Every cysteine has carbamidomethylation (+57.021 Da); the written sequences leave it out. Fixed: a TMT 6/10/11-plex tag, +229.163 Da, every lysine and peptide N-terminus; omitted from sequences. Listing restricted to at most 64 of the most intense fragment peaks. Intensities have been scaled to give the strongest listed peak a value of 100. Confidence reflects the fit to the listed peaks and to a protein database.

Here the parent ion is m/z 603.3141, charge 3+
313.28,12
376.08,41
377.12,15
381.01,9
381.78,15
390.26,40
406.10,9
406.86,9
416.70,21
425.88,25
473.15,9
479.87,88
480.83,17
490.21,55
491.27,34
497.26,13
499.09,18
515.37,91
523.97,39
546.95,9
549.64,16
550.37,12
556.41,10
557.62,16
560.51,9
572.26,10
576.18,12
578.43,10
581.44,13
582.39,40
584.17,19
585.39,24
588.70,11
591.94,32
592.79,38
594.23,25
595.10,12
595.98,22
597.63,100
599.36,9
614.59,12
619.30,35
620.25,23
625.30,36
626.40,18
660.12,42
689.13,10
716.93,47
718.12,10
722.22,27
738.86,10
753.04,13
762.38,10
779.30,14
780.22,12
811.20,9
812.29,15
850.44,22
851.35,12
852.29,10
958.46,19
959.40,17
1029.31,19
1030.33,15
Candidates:
- GPIQWM[+15.9949]ACENK 99%
Mods: oxidation on M6
Molecular formula: C73[13C]8H128N18[15N]2O22S2
Theoretical neutral mass: 1806.9163 Da
Explained intensity: 50%
Bond coverage: 8 of 10
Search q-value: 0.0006
Measured neutral mass: 1806.920 Da
Residues the ladder does not order: G1-I3
Explained peaks: 376.08 y1+, 490.21 y2+, 619.30 y3+, 779.30 y4+, 390.26 y4++, 850.44 y5+, 425.88 y5++, 499.09 y6++, 497.26 b3+, 625.30 b4+, 406.10 b5++, 958.46 b6+, 479.87 b6++, 515.37 b7++, 660.12 b9++, 716.93 b10++, 597.63 prec-H2O+++, 377.12 y1+ isotope, 626.40 b4+ isotope, 851.35 y5+ isotope

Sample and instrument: The study's record names Homo sapiens and Mus musculus. Recorded for this sample: material: hippocampus; tmt channels: Ubqln2 knockout and wild type littermates mixed; method: TMT10-plex SPS-MS3, Orbitrap Fusion; fraction: 11. Digest: trypsin. Ions fragmented via CID. Expect fragment mass errors of up to 0.5 m/z.